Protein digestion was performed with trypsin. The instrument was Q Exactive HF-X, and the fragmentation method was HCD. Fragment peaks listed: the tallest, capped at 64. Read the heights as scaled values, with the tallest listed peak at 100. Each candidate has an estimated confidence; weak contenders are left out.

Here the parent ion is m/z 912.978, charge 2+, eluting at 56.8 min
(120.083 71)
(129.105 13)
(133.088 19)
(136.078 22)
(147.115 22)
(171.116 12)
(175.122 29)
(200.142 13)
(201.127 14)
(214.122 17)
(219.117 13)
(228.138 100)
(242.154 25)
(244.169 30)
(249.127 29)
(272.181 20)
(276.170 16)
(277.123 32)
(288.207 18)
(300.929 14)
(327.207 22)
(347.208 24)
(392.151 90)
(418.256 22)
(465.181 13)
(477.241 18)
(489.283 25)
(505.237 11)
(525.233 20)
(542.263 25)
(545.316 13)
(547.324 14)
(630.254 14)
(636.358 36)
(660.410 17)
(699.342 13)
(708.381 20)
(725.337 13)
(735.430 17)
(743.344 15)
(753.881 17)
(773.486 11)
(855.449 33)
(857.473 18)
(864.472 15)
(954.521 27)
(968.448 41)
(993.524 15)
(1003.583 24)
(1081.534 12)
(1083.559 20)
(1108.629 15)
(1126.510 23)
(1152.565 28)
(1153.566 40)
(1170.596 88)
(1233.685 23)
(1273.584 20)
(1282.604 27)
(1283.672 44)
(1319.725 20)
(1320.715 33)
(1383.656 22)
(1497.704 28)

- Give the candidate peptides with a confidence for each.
  IADNQISEVFYQEIR - almost certain, 99%

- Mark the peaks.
  immonium F at 120.083, immonium Y at 136.078, y1 at 175.122, y2 at 288.207, b5-NH3 at 525.233, b5 at 542.263, y4 at 545.316, y5 at 708.381, y6 at 855.449, y7 at 954.521, y8 at 1083.559, y9-H2O at 1152.565, y9-NH3 at 1153.566, y9 at 1170.596, y10 at 1283.672
Probably co-isolated: INVNTEC[+57.0215]QEVFAAATR [z=2] - b2 at 228.138, y2 at 276.170, b3 at 327.207, y3 at 347.208, y5 at 489.283, y6 at 636.358, y7 at 735.430, y8 at 864.472